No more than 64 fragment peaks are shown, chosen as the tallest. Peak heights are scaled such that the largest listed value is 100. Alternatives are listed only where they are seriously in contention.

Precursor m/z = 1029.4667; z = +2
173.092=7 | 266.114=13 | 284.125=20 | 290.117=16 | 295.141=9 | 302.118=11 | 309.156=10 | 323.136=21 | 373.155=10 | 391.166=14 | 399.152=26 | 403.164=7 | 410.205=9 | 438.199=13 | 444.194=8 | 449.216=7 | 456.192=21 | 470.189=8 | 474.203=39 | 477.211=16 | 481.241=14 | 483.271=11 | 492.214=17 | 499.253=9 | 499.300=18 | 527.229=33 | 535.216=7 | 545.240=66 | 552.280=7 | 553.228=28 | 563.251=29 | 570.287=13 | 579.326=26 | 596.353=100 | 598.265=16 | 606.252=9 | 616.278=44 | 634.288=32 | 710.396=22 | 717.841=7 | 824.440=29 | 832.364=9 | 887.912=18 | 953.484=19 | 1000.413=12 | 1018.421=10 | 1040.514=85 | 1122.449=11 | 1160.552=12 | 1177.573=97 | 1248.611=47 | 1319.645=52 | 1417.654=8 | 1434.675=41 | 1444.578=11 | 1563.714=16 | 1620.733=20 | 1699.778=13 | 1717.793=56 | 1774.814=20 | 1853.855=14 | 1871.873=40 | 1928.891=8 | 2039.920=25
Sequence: EGPGPGEDAAHSENNPPRNL
Confidence in the match: 0.99
Other possibilities: none found
PTMs: none | Molecular formula: C84H128N28O33 | Precursor mass error: -0.5 ppm | Matched intensity: 66% | Cleavages seen: 16 of 19 | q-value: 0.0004 | From protein: V-type proton ATPase subunit D (vha-14, P34462) | Residues: 225-244
Labelled peaks:
* 596.353 = y5
* 1177.573 = y10
* 1040.514 = y9
* 1717.793 = y16
* 1319.645 = y12
* 1248.611 = y11
* 1434.675 = y13
* 1871.873 = y18
* 824.440 = y7
* 553.228 = b12++
* 399.152 = PGED internal
* 579.326 = y5-NH3
* 710.396 = y6
* 323.136 = b4-H2O
* 1620.733 = y15
* 284.125 = b3
* 1774.814 = y17
* 953.484 = y8
* 887.912 = y17++
* 499.300 = y4
* 477.211 = b6-H2O
* 1563.714 = y14
* 1853.855 = y18-H2O
* 266.114 = b3-H2O
* 438.199 = b5
* 1699.778 = y16-H2O
* 1160.552 = y10-NH3
* 1000.413 = b11-H2O
* 1444.578 = b15-H2O
* 309.156 = NPP internal
* 1018.421 = b11
* 410.205 = a5
* 606.252 = b7-H2O
* 1417.654 = y13-NH3
* 1928.891 = y19
* 470.189 = PGEDA internal
* 717.841 = y13++

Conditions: Biological source: Caenorhabditis elegans. Cleaved with chymotrypsin.